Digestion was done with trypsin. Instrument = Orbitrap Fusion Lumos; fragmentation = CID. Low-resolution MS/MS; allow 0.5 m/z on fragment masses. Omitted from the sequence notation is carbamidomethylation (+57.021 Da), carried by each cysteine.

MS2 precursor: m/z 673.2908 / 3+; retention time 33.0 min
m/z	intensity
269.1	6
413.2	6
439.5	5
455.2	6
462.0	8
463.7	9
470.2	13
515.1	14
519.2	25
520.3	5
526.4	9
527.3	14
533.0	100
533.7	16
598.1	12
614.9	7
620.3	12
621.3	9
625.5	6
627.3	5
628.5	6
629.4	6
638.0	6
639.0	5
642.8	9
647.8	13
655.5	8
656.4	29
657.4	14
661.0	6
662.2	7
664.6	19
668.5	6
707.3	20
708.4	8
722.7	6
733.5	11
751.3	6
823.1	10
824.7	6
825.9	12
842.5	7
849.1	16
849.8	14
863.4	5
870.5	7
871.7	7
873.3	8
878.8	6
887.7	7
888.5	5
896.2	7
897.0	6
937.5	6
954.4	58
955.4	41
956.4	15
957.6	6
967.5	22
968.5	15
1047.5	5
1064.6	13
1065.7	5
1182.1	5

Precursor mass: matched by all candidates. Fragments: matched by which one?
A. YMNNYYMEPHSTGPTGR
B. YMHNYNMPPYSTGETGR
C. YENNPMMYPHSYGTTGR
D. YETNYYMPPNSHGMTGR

Candidate B: YMHNYNMPPYSTGETGR. Compare the matched b and y ions: 2 for A, 14 for B, 4 for C and 3 for D.

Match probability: 0.99
Peak identities: 519.2 y_5, 520.3 y_5 13C, 526.4 b_8++, 533.0 y_10++, 598.1 y_11++, 620.3 y_6, 655.5 y_12++, 656.4 b_10++, 707.3 y_7, 708.4 y_7 13C, 870.5 y_8, 954.4 b_7, 955.4 b_7 13C, 967.5 y_9, 968.5 y_9 13C, 1047.5 y_10-NH3, 1064.6 y_10, 1065.7 y_10 13C